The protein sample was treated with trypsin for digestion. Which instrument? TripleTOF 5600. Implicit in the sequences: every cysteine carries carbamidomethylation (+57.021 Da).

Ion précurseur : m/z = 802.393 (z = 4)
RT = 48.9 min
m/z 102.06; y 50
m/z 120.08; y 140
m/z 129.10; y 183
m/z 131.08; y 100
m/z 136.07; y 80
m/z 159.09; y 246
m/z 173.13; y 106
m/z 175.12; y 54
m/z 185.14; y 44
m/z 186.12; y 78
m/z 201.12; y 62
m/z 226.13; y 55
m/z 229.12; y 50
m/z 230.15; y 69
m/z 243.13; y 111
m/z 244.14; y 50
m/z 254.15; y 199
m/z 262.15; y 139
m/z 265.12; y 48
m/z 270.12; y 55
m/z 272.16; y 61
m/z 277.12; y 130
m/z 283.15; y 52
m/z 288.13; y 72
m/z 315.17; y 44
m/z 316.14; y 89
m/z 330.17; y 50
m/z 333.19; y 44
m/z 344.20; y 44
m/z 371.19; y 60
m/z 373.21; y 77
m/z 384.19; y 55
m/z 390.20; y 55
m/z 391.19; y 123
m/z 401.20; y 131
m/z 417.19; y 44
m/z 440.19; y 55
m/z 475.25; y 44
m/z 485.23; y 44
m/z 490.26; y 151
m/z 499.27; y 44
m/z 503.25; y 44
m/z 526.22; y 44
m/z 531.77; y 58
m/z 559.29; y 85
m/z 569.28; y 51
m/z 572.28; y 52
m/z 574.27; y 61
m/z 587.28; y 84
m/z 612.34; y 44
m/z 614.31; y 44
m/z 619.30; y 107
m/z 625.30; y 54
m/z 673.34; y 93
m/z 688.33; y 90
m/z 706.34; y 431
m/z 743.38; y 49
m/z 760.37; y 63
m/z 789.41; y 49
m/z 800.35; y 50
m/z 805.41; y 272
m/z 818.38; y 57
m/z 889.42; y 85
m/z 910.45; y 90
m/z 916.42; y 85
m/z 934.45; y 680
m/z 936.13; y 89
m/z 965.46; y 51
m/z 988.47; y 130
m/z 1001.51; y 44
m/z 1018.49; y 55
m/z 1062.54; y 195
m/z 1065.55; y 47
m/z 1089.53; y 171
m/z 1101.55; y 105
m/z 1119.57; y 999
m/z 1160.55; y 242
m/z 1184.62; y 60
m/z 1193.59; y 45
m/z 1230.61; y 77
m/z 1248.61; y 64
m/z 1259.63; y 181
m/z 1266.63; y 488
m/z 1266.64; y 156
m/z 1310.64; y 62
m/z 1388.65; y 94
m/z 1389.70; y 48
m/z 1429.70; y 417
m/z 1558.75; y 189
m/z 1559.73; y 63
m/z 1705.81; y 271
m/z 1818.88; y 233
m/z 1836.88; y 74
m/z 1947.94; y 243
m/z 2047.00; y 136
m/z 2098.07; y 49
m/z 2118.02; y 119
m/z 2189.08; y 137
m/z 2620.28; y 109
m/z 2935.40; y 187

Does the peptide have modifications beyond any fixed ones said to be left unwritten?
No, none.

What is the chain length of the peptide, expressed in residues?
Peptide length = 28 residues.

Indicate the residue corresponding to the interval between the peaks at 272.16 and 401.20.
Delta = 129.04; match: glutamate (E) (residue mass 129.04).

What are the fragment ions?
y1 175.12
y2 262.15
y3 391.19
y4 490.26
y5 619.30
y6 706.34
y7 805.41
y8 934.45
y9 1062.54
y9++ 531.77
y10 1119.57
y11 1266.63
y12 1429.70
y13 1558.75
y14 1705.81
y14+++ 569.28
y15 1818.88
y16 1947.94
y17 2047.00
y18 2118.02
y19 2189.08
y23 2620.28
y23++ 1310.64
y24+++ 936.13
y25 2935.40
b3 272.16
b4 401.20
b5 587.28
b6 688.33
b9 1018.49
b10 1089.53
b11 1160.55
b12 1259.63
b13 1388.65
y2-H2O 244.14
y8-H2O 916.42
y10-H2O 1101.55
y11-H2O 1248.61
y11-NH3++ 625.30
y16-H2O++ 965.46
y27-NH3++ 1559.73
b3-H2O 254.15
a2 131.08
a4 373.21
a5 559.29
int. GK 186.12
int. VE 229.12
int. IE 243.13
int. FE 277.12
int. WT 288.13
int. DKA 315.17
int. FGK 333.19
int. AAVE 371.19
int. ELF 390.20
F immonium 120.08
Y immonium 136.07

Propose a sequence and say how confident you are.
1. ASIEWTSDKAAVELFEYFGKEVSEVESR: 99%

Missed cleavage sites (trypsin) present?
Missed cleavages: 2; C-terminal to K9 and K20.

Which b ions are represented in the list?
b3, b4, b5, b6, b9, b10, b11, b12 and b13.